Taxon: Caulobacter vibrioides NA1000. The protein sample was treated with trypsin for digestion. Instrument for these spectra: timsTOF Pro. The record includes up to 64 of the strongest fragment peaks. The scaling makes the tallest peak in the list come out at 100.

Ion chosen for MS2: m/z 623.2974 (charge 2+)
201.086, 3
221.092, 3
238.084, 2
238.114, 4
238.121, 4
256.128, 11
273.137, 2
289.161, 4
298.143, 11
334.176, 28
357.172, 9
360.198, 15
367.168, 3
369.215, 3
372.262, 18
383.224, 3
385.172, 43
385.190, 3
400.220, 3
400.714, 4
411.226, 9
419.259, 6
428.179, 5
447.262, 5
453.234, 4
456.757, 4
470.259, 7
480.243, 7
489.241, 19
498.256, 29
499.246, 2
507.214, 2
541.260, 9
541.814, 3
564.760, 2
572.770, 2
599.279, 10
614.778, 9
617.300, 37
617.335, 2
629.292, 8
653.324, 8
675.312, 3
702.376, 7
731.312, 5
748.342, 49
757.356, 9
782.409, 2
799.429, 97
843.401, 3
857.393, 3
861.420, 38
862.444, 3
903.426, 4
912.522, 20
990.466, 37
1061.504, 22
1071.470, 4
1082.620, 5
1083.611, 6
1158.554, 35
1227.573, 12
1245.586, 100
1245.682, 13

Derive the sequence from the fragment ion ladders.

Precursor m/z 623.2974 at 2+ works out to 1244.580 Da neutral mass.

y series from the C-terminal end, starting value H2O + H+ (19.018):
y2 289.161: +270.143 = a gap consistent with N + R
y3 360.198: +71.037 = A
y4 489.241: +129.043 = E
y5 617.300: +128.059 = Q
y6 748.342: +131.042 = M
y7 861.420: +113.078 = L/I
y8 990.466: +129.046 = E
y9 1061.504: +71.038 = A
y10 1158.554: +97.050 = P
Difference between MH+ and the last y ion: 87.03 = S

b-ion ladder, read starting at the N-terminus, from a single proton (1.007):
b? 256.128: +255.121 = an unassigned stretch
b? 385.172: +129.044 = E
b? 498.256: +113.084 = L/I
b? 629.292: +131.036 = M
b? 757.356: +128.064 = Q
b? 1071.470: +314.114 = an unassigned stretch
Mass difference, last b ion to MH+ minus H2O: 156.11 = R

Joining the ladders at b 1071.470 and y 289.161: 114.04 = N

matched_peptide = SPAELMQEANR; calculated_mass = 1244.582 Da. The mass differences alone cannot distinguish L from I.

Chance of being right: 99%
Ions assigned: 201.086 [internal-AE]; 238.121 [b3-H2O]; 256.128 [b3]; 289.161 [y2]; 360.198 [y3]; 385.172 [b4]; 411.226 [internal-PAEL]; 470.259 [a5]; 480.243 [b5-H2O]; 489.241 [y4]; 498.256 [b5]; 614.778 [precursor-NH3++]; 617.300 [y5]; 629.292 [b6]; 731.312 [y6-NH3]; 748.342 [y6]; 757.356 [b7]; 861.420 [y7]; 990.466 [y8]; 1061.504 [y9]; 1071.470 [b10]; 1158.554 [y10]; 1245.586 [precursor]
Likely also present: YGLLPTNDPKK (2+, m/z 623.35): 221.092 [b2]; 334.176 [b3]; 372.262 [y3]; 447.262 [b4]; 702.376 [y6]; 799.429 [y7]; 1082.620 [y10]